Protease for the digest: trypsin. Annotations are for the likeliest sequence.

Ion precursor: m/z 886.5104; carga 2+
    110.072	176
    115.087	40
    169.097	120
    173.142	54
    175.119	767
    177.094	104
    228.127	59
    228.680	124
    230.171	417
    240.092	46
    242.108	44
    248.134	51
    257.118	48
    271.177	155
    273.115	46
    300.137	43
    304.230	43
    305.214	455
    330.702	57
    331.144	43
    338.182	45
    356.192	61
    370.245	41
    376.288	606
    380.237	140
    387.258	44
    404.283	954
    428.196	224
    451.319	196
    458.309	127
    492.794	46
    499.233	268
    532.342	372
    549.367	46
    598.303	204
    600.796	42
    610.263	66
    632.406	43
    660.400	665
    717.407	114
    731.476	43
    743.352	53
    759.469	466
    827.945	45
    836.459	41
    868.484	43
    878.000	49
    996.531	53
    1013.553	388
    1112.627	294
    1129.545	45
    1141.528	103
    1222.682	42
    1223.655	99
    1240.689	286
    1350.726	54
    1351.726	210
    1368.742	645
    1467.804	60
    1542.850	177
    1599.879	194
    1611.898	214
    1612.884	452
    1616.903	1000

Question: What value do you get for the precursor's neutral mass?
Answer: A neutral mass of 1771.006 Da follows from (m/z − 1.00728) × 2.

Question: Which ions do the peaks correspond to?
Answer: 175.12 -> y1+ +R; 458.31 -> y4+ +AVI; 717.41 -> y6+ +MQ; 1013.55 -> y9+ +QPA; 1112.63 -> y10+ +V; 1240.69 -> y11+ +Q; 1368.74 -> y12+ +Q; 404.28 -> b1+ +[+304.2071]-V; 532.34 -> b2+ +Q; 660.40 -> b3+ +Q; 759.47 -> b4+ +V; 271.18 -> y2-NH3+; 370.25 -> y3-NH3+; 996.53 -> y9-NH3+; 1223.66 -> y11-NH3+; 1351.73 -> y12-NH3+; 1467.80 -> b11-NH3+; 376.29 -> a1+; 632.41 -> a3+; 731.48 -> a4+; 878.00 -> precursor-NH3++; 169.10 -> internal PA; 300.14 -> internal PAM; 331.14 -> internal AMQ; 356.19 -> internal QQV; 428.20 -> internal QPAM; 499.23 -> internal PAMQA; 598.30 -> internal PAMQAV; 305.21 -> intact tag

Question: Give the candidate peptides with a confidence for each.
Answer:
1. [+304.2071]-VQQVQPAMQAVIR (98%)